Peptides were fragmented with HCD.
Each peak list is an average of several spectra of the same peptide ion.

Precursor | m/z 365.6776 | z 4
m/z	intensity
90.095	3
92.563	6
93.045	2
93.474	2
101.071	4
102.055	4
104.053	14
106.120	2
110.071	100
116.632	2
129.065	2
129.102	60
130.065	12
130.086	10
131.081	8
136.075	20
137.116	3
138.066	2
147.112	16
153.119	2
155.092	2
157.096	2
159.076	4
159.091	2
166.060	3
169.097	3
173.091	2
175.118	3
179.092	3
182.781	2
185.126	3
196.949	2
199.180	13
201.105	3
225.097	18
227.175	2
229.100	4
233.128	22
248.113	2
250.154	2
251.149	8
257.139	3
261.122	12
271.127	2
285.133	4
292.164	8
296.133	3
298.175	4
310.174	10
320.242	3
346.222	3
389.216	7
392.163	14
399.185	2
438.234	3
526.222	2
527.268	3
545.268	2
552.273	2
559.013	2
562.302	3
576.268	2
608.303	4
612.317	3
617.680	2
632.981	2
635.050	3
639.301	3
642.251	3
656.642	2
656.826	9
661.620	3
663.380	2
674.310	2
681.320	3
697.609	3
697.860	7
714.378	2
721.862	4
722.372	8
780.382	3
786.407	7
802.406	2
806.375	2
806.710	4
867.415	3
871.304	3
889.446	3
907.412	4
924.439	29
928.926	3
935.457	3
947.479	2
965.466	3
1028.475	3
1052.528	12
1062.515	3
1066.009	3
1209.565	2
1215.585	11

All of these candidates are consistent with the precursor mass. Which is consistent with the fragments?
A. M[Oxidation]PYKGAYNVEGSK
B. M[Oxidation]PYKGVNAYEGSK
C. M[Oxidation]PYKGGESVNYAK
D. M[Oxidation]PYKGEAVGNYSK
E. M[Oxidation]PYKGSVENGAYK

E, peptide M[Oxidation]PYKGSVENGAYK. Matched b and y ions: 8 for A, 9 for B, 9 for C, 8 for D and 12 for E.

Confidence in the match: 99%
Interpreted peaks: 147.112 y1 | 310.174 y2 | 438.234 y4 | 552.273 y5 | 681.320 y6 | 780.382 y7 | 867.415 y8 | 924.439 y9 | 1052.528 y10 | 1215.585 y11 | 608.303 y11++ | 656.826 y12++ | 129.102 y1-H2O | 130.086 y1-NH3 | 292.164 y2-H2O | 907.412 y9-NH3 | 389.216 internal-PYK | 102.055 E immonium | 104.053 M immonium | 136.075 Y immonium